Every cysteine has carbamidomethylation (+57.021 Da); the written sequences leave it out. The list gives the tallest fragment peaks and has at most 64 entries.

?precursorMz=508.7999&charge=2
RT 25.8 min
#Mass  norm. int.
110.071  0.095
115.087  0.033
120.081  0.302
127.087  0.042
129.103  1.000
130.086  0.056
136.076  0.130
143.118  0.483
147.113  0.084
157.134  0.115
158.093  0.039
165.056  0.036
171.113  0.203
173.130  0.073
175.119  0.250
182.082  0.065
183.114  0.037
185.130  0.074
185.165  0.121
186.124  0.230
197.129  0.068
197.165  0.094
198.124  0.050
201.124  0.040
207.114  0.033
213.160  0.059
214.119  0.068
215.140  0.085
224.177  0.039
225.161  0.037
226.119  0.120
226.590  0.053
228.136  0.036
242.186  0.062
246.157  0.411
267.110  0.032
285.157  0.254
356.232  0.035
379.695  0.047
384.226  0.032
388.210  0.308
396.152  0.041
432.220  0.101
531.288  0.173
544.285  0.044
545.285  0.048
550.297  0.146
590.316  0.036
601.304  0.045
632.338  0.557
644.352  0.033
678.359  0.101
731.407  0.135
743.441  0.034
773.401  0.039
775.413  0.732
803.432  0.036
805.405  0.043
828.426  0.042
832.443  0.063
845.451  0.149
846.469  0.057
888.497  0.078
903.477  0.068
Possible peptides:
1. KLPQFIDR - almost certain, 99%
Monoisotopic mass: 1015.5815 Da | Mass error: +3.7 ppm
What each peak is:
- y1, 175.119
- y4, 550.297
- y5, 678.359
- y6, 775.413
- y6++, 388.210
- y7, 888.497
- b2, 242.186
- y1-NH3, 158.093
- y6-NH3++, 379.695
- b2-H2O, 224.177
- b2-NH3, 225.161
- imm(F), 120.081
Another precursor seems to contribute: GLNVTVADAR, charge 2, m/z 508.28; its peaks: b2 171.113, y2 246.157, b3 285.157, b4 384.226, y4 432.220, y5 531.288, y6 632.338, y7 731.407, y8 845.451

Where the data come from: The material is from Arabidopsis thaliana. Conditions of this sample: strain: Col-0; genotype: wild type; treatment: 15N metabolic labelling. The digestion used trypsin. Peptides were fragmented with HCD and the spectra were recorded on Orbitrap Exploris 240.